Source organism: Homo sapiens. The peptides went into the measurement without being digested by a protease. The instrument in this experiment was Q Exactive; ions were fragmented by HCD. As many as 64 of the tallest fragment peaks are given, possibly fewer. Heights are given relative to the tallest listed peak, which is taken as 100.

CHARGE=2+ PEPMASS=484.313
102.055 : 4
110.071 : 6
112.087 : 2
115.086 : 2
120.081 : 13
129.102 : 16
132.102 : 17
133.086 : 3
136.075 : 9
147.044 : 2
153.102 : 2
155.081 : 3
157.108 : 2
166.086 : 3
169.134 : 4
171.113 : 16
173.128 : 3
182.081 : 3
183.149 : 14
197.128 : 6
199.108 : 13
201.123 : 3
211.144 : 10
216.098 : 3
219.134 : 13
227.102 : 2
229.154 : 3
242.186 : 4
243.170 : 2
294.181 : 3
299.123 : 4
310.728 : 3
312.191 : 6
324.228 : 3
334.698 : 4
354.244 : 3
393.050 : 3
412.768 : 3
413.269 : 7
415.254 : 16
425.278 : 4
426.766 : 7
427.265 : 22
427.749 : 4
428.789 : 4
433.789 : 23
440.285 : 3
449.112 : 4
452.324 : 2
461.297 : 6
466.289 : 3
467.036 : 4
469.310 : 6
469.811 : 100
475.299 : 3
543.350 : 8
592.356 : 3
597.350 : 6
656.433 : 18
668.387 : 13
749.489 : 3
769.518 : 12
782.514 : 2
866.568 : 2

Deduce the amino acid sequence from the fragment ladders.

The precursor ion (m/z 484.313, charge 2+) has a neutral mass of 966.611 Da.

y ladder as read from the C-terminus, with water plus a proton (19.018) as the base:
y1 132.102: +113.084 = L/I
y2 219.134: +87.032 = S
y4 415.254: +196.120 = a gap that fits P + V (order open)
y5 543.350: +128.096 = K
y6 656.433: +113.083 = L/I
y7 769.518: +113.085 = L/I
y8 866.568: +97.050 = P
From: last y ion; to: whole peptide (MH+); difference: 101.05 = T

b series, reading in from the N-terminus, initial value a proton (1.007):
b2 199.108: +198.101 = a gap that fits P + T (order open)
b3 312.191: +113.083 = L/I
b4 425.278: +113.087 = L/I
b? 749.489: +324.211 = a stretch that the mass alone does not identify
Remainder from the last b ion to MH+ minus water: 200.12 = a gap that fits L/I + S, or T + V (order open)

Combined: TPLLK[gap 196.120]SL. These steps give only the mass of each gap. Leu and Ile weigh the same, so both are written L.

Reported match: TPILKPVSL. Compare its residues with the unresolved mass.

- PV: calculated 196.121, observed 196.120
Calculated mass 966.611 Da; observed 966.611 Da.

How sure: confident
Explained peaks: y8++ 433.789, y6 656.433, y1 132.102, y4 415.254, a2 171.113, y2 219.134, b2 199.108, y7 769.518, y5 543.350, b3 312.191, b4 425.278, b3-H2O 294.181, y2-H2O 201.123, b7 749.489, int(PIL) 324.228, int(PILK) 452.324, y8 866.568